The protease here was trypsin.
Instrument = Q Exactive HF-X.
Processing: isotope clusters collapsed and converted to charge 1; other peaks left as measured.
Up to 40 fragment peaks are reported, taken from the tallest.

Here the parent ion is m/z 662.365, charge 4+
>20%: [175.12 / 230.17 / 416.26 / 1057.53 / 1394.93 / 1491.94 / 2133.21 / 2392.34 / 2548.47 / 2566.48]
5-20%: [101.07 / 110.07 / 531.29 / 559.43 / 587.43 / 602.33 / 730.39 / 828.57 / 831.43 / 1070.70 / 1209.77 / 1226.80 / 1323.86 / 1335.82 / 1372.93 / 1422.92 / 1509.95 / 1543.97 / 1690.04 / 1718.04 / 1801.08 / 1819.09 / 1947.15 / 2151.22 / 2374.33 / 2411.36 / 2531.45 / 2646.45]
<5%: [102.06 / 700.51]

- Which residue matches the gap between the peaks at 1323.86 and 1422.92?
  Delta = 99.06; match: valine (V) (residue mass 99.07).

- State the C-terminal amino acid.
  Arginine (R)

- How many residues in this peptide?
  The peptide is 18 residues long.

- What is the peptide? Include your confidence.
  (+229.16)-K(+229.16)LQLERPVS(+79.97)PETQADLQR - 99%

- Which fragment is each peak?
  175.12 (y1); 416.26 (y3); 531.29 (y4); 602.33 (y5); 730.39 (y6); 831.43 (y7); 1057.53 (y9); 587.43 (b1); 700.51 (b2); 828.57 (b3); 1070.70 (b5); 1226.80 (b6); 1323.86 (b7); 1422.92 (b8); 1209.77 (b6-NH3); 1491.94 (b9-H3PO4); 1718.04 (b11-H3PO4); 1819.09 (b12-H3PO4); 1947.15 (b13-H3PO4); 2133.21 (b15-H3PO4); 559.43 (a1); 1394.93 (a8); 2646.45 (precursor); 101.07 (imm Q); 102.06 (imm E); 230.17 (whole tag)